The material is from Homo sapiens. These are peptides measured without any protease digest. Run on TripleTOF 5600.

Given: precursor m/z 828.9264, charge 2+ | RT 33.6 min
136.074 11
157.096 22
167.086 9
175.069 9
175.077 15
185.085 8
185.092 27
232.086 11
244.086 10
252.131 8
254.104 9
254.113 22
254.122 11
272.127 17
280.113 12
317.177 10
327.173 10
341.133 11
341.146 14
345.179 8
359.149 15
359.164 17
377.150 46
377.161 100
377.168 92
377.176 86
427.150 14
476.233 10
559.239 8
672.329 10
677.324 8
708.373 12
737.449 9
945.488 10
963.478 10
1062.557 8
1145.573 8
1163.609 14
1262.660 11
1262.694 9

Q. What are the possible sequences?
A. SSGLYSLSSVVTVPSSS
Chance of being right: 99%
Alternatives: n/a

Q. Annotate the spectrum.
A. 136.074 [Y immonium], 175.069 [b2+], 232.086 [b3+], 254.113 [internal PSS-H2O], 272.127 [internal PSS], 280.113 [y3+], 317.177 [a4+], 327.173 [b4-H2O+], 345.179 [b4+], 359.149 [y4-H2O+], 377.168 [y4+], 476.233 [y5+], 708.373 [b7+], 963.478 [b10-H2O+], 1062.557 [y11+], 1163.609 [b12-H2O+], 1262.660 [b13-H2O+]

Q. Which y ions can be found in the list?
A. y3, y4, y5 and y11.

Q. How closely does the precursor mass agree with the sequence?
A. theoretical_mz=828.9200; error=+7.8 ppm.